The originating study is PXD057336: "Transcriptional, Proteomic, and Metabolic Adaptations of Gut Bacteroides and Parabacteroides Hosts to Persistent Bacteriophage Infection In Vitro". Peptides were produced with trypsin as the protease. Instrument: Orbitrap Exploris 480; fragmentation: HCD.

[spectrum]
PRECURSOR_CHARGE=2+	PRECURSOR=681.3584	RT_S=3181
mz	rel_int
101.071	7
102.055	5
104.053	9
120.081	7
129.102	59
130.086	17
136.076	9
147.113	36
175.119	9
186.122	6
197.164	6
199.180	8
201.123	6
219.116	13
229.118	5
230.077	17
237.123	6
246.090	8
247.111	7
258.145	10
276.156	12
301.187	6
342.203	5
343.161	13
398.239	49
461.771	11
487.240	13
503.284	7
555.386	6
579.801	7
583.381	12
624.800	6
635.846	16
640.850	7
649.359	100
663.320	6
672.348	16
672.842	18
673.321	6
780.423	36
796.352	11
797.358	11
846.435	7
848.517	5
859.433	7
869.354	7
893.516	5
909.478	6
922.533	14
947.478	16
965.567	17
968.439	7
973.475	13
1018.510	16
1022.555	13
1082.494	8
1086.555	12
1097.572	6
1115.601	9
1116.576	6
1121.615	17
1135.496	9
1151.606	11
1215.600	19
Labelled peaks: y1 +K at 147.113, y2 +E at 276.156, y4 +NL at 503.284, y9 at 1115.601, b2 +M(ox)V at 247.111, b7 at 859.433, b8 +N at 973.475, b8++ at 487.240, b9 +L at 1086.555, b10 +E at 1215.600, y1-H2O at 129.102, y1-NH3 at 130.086, y2-H2O at 258.145, b8-CH4SO at 909.478, b9-CH4SO at 1022.555, b10-CH4SO at 1151.606, a2 at 219.116, prec-CH4SO++ at 649.359, prec-H2O++ at 672.348, prec-NH3++ at 672.842, Imm-E at 102.055, Imm-M at 104.053
Interpretation: M(ox)VVDRLENLEK, firm
Elemental formula: C57H100N16O20S; Theoretical neutral mass: 1360.7021 Da; Error: +0.1 ppm; Share of listed intensity explained: 48%; Bonds covered: 5 of 10; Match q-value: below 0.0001; Neutral mass: 1360.702 Da; Residues whose order the peaks leave open: M1-V2, V3-E7